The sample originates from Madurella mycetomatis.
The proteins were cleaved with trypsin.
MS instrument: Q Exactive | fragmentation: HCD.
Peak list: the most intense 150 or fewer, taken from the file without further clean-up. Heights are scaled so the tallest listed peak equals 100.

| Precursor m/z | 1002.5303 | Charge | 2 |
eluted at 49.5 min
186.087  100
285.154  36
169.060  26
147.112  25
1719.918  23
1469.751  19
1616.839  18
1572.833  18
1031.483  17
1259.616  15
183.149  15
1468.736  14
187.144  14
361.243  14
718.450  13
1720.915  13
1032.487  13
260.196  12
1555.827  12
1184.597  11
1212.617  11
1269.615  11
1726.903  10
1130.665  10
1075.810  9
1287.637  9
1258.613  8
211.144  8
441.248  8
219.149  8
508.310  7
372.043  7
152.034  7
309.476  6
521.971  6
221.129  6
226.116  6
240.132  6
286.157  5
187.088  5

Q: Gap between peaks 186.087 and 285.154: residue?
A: That is a gap of 99.067, so it matches valine (V) (residue mass 99.068).

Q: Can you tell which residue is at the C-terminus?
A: The residue is lysine (K).

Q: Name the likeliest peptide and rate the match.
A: GQVFGEEQRPGTPLFTIK
Match probability: 99%

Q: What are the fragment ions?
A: 147.112 [y1 +K]; 260.196 [y2 +I]; 361.243 [y3 +T]; 508.310 [y4 +F]; 718.450 [y6 +PL]; 1572.833 [y14]; 1719.918 [y15 +F]; 186.087 [b2 +GQ]; 285.154 [b3 +V]; 1031.483 [b9]; 1555.827 [y14-NH3]; 169.060 [b2-NH3]; 183.149 [PL-CO internal]; 211.144 [PL internal]; 187.088 [b2 13C]; 286.157 [b3 13C]; 1032.487 [b9 13C]; 1720.915 [y15 13C]

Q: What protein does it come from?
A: Elongation factor 2 (MMYC01_204380, A0A175W8E2), residues 753 to 770.

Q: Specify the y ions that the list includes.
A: y1, y2, y3, y4, y6, y14 and y15.

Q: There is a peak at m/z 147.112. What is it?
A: At m/z 147.112: y1, corresponding to the last residue (K), charge 1+.